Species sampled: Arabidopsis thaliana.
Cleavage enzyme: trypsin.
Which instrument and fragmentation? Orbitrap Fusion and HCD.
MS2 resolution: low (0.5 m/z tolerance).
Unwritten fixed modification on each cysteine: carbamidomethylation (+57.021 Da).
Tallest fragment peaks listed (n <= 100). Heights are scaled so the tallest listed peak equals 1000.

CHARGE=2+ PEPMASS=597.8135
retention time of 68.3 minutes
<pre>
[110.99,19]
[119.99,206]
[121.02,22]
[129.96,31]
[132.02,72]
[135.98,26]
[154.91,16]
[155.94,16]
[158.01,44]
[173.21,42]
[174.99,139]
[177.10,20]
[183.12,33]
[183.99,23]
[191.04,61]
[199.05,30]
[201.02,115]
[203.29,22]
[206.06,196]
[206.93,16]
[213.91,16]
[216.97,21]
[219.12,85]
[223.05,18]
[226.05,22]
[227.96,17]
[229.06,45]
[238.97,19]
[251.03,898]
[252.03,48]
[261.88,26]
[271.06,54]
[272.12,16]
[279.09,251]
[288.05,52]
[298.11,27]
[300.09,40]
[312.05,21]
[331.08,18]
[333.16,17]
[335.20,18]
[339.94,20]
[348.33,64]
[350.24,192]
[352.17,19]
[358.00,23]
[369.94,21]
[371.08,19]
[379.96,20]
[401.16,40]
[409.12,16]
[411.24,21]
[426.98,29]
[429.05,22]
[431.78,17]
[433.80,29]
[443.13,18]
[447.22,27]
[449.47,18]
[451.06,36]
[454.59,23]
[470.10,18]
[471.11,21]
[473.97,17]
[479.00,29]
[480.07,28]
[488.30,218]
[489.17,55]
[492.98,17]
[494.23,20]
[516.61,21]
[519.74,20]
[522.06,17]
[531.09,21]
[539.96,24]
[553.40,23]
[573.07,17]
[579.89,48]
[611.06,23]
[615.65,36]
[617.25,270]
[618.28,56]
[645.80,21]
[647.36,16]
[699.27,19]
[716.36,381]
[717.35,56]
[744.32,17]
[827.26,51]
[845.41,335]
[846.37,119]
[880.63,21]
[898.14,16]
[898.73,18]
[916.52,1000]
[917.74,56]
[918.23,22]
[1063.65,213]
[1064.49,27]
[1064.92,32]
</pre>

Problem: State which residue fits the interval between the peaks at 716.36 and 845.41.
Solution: Measured gap 129.05 versus residue mass 129.04: a match to glutamate (E).

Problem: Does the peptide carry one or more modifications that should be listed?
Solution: No, there is none to report.

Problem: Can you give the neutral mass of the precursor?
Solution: 1193.612 Da, calculated as (m/z − 1.00728) × 2.

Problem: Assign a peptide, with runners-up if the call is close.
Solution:
#1 MFAEVESIIR - 99%

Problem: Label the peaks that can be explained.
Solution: 174.99 -> y1, 288.05 -> y2, 401.16 -> y3, 488.30 -> y4, 617.25 -> y5, 716.36 -> y6, 845.41 -> y7, 916.52 -> y8, 1063.65 -> y9, 279.09 -> b2, 350.24 -> b3, 158.01 -> y1-NH3, 271.06 -> y2-NH3, 251.03 -> a2, 451.06 -> a4, 119.99 -> imm. F, 489.17 -> y4 13C, 618.28 -> y5 13C, 717.35 -> y6 13C, 846.37 -> y7 13C, 1064.49 -> y9 13C

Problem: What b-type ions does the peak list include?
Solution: b2 and b3.

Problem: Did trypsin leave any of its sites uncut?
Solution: No missed sites.